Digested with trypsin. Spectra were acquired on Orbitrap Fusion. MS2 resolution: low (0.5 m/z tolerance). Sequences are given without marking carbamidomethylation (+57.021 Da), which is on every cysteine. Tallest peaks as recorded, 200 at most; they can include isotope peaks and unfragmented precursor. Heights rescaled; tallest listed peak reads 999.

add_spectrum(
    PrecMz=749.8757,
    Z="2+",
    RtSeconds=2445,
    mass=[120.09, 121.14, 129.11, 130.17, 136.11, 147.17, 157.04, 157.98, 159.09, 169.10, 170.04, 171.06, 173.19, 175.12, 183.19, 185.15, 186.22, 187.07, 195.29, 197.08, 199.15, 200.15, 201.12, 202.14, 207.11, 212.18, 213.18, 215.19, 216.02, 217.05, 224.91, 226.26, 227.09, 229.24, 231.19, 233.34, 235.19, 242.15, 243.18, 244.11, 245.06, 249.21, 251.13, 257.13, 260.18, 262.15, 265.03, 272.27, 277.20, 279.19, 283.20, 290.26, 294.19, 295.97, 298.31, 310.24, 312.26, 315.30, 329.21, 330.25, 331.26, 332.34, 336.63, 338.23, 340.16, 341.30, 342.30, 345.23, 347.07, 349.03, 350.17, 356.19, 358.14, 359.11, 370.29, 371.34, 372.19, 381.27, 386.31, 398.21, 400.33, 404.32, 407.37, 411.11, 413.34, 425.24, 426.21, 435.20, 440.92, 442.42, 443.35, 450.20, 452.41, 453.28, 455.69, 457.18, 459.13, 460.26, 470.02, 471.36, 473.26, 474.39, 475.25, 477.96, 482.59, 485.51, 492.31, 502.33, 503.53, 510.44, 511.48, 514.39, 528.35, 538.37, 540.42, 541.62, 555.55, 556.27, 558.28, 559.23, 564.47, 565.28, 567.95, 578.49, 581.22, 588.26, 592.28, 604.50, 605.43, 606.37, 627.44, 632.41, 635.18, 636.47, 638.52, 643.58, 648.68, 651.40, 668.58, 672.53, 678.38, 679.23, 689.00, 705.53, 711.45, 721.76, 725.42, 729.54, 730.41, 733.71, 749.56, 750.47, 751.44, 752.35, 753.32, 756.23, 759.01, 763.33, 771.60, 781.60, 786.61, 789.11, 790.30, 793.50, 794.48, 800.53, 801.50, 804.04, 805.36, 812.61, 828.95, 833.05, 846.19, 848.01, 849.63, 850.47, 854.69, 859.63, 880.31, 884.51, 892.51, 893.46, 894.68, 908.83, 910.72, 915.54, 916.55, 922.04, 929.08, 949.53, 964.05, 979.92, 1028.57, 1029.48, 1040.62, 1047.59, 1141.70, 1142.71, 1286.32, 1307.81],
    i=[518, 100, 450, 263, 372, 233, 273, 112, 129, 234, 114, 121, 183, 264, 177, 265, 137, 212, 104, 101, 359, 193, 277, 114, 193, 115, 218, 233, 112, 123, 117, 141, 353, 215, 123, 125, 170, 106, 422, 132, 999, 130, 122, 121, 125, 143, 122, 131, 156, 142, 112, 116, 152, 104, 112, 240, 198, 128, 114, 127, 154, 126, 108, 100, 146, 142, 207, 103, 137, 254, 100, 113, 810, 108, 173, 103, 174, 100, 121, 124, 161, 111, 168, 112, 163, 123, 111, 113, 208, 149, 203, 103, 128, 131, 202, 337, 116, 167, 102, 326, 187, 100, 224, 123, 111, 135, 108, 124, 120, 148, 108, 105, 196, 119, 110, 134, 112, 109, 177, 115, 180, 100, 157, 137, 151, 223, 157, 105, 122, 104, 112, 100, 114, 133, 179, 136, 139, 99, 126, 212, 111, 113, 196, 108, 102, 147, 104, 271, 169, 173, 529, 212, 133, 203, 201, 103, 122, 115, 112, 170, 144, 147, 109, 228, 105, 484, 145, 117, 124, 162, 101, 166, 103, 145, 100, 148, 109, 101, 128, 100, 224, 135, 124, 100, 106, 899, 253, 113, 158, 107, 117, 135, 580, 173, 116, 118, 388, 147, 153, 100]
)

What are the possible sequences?
EDILIDAGNTFYK 99%

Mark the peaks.
245.06 is b2 | 915.54 is y8 | 358.14 is b3 | 1028.57 is y9 | 120.09 is imm(F) | 800.53 is y7 | 129.11 is y1-H2O | 1141.70 is y10 | 136.11 is imm(Y) | 227.09 is b2-H2O | 457.18 is y3 | 471.36 is b4 | 916.55 is y8 M+1 | 310.24 is y2 | 147.17 is y1 | 443.35 is a4 | 558.28 is y4 | 1029.48 is y9 M+1 | 1142.71 is y10 M+1 | 801.50 is y7 M+1 | 453.28 is b4-H2O | 330.25 is a3 | 359.11 is b3 M+1

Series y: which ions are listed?
y1, y2, y3, y4, y7, y8, y9 and y10.

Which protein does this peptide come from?
6-phosphogluconate dehydrogenase, decarboxylating (gnd, P57208), residues 94 to 106.

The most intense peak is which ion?
The ion at m/z 245.06 is b2, corresponding to the first 2 residues (ED), charge 1+.